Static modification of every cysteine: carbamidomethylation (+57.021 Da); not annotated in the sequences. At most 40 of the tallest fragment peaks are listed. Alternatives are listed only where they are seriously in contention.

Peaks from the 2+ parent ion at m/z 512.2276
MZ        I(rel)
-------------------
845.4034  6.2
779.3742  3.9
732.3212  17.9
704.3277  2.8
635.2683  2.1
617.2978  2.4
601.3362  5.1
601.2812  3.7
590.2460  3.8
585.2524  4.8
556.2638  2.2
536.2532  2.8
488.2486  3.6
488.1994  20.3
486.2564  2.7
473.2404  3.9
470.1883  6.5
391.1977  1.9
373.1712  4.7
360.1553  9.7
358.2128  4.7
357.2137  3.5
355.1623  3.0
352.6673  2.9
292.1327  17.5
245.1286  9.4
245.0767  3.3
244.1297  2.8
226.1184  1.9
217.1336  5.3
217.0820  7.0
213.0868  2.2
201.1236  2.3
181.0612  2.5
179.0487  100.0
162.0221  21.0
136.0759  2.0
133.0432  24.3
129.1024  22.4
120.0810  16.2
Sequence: DEKDPFLC - 0.99
Mods: only the fixed ones
Molecular formula: C44H66N10O16S
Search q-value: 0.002
Protein: Protein purity of essence (LOC113494523, A0A7E5VK81)
Neutral mass: 1022.441 Da
Cleavage: one end was not made by the enzyme
Stretches of unproven order: D1-E2
Peak annotations: imm(F) at 120.08 | imm(C(cam)) at 133.04 | y1 at 179.05 | int(DP) at 213.09 | a2 at 217.08 | int(PF-CO) at 217.13 | int(KD) at 244.13 | b2 at 245.08 | int(PF) at 245.13 | y2 at 292.13 | b3-H2O at 355.16 | int(PFL) at 358.21 | int(DPF) at 360.16 | b3 at 373.17 | b4-H2O at 470.19 | int(DPFL) at 473.24 | b4 at 488.20 | int(KDPF) at 488.25 | y4 at 536.25 | b5 at 585.25 | a6 at 704.33 | b6 at 732.32 | y6 at 779.37 | b7 at 845.40

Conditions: Taxonomy: Trichoplusia ni. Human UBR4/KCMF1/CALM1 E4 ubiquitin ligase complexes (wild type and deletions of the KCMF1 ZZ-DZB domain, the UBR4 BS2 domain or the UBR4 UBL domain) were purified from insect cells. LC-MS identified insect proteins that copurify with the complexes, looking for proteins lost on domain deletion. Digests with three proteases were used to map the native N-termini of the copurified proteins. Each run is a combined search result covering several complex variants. Experimental condition: strain: High Five cells; material: purified recombinant human UBR4/KCMF1/CALM1 complex with copurified insect proteins; extract: HisTrap affinity and size-exclusion purification. Digestion: Asp-N. Spectra were acquired by HCD fragmentation; the instrument was Orbitrap Exploris 480.